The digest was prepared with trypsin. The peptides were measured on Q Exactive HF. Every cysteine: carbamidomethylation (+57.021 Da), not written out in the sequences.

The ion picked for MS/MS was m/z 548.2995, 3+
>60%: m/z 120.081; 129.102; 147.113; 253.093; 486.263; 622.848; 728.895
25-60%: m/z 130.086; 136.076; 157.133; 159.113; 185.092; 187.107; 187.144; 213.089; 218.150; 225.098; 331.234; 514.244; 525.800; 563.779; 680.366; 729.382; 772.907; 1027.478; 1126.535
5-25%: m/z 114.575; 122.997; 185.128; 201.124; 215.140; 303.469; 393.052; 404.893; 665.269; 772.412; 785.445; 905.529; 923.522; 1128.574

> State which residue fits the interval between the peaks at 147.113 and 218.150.
The interval measures 71.037 and matches alanine (A), residue mass 71.037.

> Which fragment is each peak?
147.113 → y1 +K
218.150 → y2 +A
331.234 → y3 +I
622.848 → y11²⁺
680.366 → y12²⁺ +D
728.895 → y13²⁺ +P
486.263 → y13³⁺
772.412 → y14²⁺ +S
187.107 → b2 +VS
129.102 → y1-H2O
130.086 → y1-NH3
201.124 → y2-NH3
159.113 → a2
120.081 → imm. F
772.907 → y14²⁺ 13C

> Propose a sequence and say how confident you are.
VSPDFPRDVAEVIAK (prob. 99%)